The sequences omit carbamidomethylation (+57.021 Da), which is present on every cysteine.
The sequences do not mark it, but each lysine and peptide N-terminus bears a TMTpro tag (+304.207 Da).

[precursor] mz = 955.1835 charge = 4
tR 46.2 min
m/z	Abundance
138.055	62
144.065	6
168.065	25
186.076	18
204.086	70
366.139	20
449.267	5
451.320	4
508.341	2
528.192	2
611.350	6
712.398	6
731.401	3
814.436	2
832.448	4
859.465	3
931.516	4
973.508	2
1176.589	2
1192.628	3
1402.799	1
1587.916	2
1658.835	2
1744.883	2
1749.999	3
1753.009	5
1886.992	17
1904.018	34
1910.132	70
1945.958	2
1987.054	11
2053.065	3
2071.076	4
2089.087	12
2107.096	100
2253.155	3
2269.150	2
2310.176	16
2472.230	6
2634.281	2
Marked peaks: [(451.32, "y1 +K"), (611.35, "y2 +C"), (712.40, "y3 +T"), (859.47, "y4 +F"), (973.51, "y5 +N"), (449.27, "b2 +GS"), (731.40, "b5 +PGQ"), (832.45, "b6 +T"), (931.52, "b7 +V"), (1192.63, "b9 +NF"), (814.44, "b6-H2O"), (138.06, "ox HexNAc fragment"), (144.07, "ox HexNAc fragment"), (168.07, "ox HexNAc-2H2O"), (186.08, "ox HexNAc-H2O"), (204.09, "ox HexNAc"), (366.14, "ox HexHexNAc"), (528.19, "ox Hex2HexNAc"), (1904.02, "Y0"), (2107.10, "Y1"), (2310.18, "Y2"), (2472.23, "Y3"), (2634.28, "Y4")]
Hits:
1. GSPGQTVNFTCK with an N-glycan of about 1914 Da, composition not settled, 90%
Neutral mass: 3816.705 Da

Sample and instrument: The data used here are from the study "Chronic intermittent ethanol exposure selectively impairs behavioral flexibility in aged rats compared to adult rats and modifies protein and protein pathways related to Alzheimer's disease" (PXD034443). Taxon: Rattus norvegicus. Digested with trypsin. Spectrometer: Q Exactive HF.